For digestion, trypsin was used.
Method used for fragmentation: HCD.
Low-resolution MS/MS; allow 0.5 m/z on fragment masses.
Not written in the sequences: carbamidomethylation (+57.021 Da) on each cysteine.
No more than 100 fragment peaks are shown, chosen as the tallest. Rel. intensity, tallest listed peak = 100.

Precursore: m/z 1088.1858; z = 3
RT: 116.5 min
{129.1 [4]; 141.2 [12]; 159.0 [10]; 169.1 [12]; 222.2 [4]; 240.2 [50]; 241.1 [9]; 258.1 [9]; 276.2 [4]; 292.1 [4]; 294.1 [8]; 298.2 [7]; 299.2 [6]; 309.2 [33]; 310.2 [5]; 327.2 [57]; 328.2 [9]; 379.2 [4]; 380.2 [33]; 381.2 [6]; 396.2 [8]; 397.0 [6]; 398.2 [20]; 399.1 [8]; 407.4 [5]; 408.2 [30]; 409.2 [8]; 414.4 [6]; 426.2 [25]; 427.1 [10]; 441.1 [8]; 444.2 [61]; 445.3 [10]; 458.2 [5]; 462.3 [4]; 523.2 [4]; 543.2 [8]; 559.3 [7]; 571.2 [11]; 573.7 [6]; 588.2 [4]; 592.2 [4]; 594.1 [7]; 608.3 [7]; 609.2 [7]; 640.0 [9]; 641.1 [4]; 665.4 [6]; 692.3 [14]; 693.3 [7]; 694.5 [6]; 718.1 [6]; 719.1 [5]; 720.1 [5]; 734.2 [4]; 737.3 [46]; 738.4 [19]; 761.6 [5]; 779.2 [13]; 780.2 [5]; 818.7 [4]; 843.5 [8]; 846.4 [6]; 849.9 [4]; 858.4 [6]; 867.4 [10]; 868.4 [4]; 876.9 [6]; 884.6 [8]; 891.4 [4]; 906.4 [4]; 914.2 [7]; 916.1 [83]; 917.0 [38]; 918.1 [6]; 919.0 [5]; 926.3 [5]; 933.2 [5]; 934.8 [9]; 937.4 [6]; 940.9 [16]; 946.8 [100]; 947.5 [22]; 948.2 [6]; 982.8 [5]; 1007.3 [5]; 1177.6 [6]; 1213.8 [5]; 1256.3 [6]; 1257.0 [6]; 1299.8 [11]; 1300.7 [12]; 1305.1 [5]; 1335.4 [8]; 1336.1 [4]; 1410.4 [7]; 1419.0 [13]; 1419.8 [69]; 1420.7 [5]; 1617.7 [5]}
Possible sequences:
* (pyro)-QQSVPAASSYDSPMPPSMEDRAPLPPVPAEK (confidence 0.99)
Mass error: +1.0 ppm; Intensity explained: 50%; Bond coverage: 13 of 30; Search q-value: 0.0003; Measured neutral mass: 3261.536 Da; Order taken from the database: Q1-Q2, S9-M14, P16-L24, P28-A29, E30-K31
Explained peaks:
129.1 y1-H2O
240.2 b2
258.1 y2-H2O
276.2 y2
309.2 b3-H2O
327.2 b3
398.2 a4
408.2 b4-H2O
426.2 b4
427.1 b4 13C
444.2 y4
445.3 y4 13C
523.2 b5
543.2 y5
665.4 b7
737.3 y7
738.4 y7 13C
867.4 y16++
916.1 y17++
946.8 y27+++
1256.3 y23++
1299.8 y24++
1335.4 y25++
1419.0 y13 or y27++